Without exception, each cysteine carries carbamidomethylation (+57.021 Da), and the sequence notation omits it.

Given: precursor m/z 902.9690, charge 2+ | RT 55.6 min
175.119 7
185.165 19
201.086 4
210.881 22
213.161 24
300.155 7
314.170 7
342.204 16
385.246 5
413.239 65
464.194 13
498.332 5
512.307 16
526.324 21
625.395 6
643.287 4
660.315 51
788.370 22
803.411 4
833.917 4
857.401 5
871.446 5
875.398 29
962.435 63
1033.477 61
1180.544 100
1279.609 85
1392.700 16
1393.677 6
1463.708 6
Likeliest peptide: IVEAIVFASSQPVCER 99%
Molecular formula: C79H129N21O25S
Monoisotopic mass: 1803.9189 Da
Mass error: +2.5 ppm
Explained intensity: 92%
Bonds covered: 12 of 15
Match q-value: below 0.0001
From protein: Segregation and condensation protein B (BruAb1_0893, Q57DM6)
Precursor neutral mass: 1803.923 Da
Peaks accounted for: y10 = 1180.544, y11 = 1279.609, b4 = 413.239, y8 = 962.435, y9 = 1033.477, y5 = 660.315, y7 = 875.398, b2 = 213.161, y6 = 788.370, b5 = 526.324, a2 = 185.165, b3 = 342.204, y12 = 1392.700, y3 = 464.194, VEA internal = 300.155, EAI internal = 314.170, y1 = 175.119, b6 = 625.395, y13 = 1463.708, a5 = 498.332, a4 = 385.246, y7-H2O = 857.401, y5-NH3 = 643.287, EA internal = 201.086

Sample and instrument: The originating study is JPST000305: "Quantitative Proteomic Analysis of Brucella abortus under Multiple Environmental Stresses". The origin of the sample is Brucella abortus. Recorded for this sample: strain: 104-M; material: cells. Proteins were digested with trypsin. Instrument = Q Exactive.